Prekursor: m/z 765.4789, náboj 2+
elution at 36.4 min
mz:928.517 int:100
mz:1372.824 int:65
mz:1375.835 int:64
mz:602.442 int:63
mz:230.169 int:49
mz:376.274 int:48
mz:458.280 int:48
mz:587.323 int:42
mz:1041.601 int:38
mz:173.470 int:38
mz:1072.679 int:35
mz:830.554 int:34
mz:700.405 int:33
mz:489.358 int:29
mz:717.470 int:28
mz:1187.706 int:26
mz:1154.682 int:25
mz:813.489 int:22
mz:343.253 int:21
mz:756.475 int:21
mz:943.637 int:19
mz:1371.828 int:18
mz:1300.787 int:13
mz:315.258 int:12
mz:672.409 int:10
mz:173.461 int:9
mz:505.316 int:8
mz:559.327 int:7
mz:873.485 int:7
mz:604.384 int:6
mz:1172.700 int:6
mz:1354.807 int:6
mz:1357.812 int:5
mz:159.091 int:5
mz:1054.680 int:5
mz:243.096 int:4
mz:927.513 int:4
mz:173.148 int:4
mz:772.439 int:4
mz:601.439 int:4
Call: (+229.16)-LDEILDILK(+229.16) - 99%
Intensity explained: 72%
Backbone bonds with an ion: 8 of 8
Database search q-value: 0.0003
From protein: proline--tRNA ligase (CTHT_0036140, G0S7A3)
Location: 352-360
Species: Chaetomium thermophilum
Precursor neutral mass: 1528.943 Da
Interpreted peaks:
m/z 230.169: whole tag
m/z 315.258: a1
m/z 343.253: b1
m/z 376.274: y1
m/z 458.280: b2
m/z 489.358: y2
m/z 559.327: a3
m/z 587.323: b3
m/z 602.442: y3
m/z 672.409: a4
m/z 700.405: b4
m/z 717.470: y4
m/z 756.475: parent-H2O²⁺
m/z 813.489: b5
m/z 830.554: y5
m/z 928.517: b6
m/z 943.637: y6
m/z 1041.601: b7
m/z 1072.679: y7
m/z 1154.682: b8
m/z 1187.706: y8

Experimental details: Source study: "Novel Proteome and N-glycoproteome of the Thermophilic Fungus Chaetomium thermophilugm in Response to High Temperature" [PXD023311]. This sample is of Thermochaetoides thermophila origin. Peptides were generated by digestion with trypsin. Instrument: Q Exactive Plus (fragmentation by HCD).